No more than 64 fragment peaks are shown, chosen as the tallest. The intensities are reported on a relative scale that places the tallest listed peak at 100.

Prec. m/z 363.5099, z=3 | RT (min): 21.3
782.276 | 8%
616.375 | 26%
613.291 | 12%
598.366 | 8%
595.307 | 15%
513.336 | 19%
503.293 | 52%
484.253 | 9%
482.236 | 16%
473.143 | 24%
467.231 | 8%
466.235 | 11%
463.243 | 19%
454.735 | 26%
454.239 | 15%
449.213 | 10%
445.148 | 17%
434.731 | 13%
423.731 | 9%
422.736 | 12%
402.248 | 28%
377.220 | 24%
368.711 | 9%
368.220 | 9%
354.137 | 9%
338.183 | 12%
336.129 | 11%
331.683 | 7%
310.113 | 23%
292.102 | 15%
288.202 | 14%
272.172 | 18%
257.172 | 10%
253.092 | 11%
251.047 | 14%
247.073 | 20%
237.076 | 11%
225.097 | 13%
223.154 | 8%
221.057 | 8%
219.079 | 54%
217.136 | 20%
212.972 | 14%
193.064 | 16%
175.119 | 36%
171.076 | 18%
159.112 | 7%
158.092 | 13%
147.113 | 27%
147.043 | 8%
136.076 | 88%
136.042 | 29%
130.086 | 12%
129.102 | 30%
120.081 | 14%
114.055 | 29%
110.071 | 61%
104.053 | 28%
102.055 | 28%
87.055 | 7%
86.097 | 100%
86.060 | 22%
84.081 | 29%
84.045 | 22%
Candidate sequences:
1. M[+31.9898]GDHLTNLR - strong, 90%
Modifications: dioxidation on M1 | Formula: C43H73N15O16S | Mass error: -0.2 ppm | Share of listed intensity explained: 50% | Cleavages seen: 8 of 8
Peak assignments:
86.10	immonium L/I
110.07	immonium H
503.29	y4
175.12	y1
136.04	a1
104.05	immonium M
402.25	y3
616.38	y5
454.74	y8-NH3^2
473.14	b4
377.22	y6^2
310.11	GDH internal
463.24	y8^2
445.15	a4
193.06	a2
454.24	y8-H2O^2
288.20	y2
158.09	y1-NH3
434.73	y7^2
225.10	DH-CO internal
237.08	b4^2
466.24	HLTN internal
253.09	DH internal
368.71	y6-NH3^2
368.22	y6-H2O^2
598.37	y5-H2O
221.06	b2
87.06	immonium N

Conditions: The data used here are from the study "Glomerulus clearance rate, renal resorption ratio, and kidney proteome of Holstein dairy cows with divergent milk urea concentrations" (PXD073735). Organism: Bos taurus. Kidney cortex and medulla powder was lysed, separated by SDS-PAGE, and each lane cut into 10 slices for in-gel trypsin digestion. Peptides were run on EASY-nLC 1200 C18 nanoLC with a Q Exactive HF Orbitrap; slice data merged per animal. Sample conditions: strain: German Holstein; material: kidney cortex and medulla; medium: total mixed ration, 15% crude protein. Protease: trypsin. The instrument in this experiment was Q Exactive HF.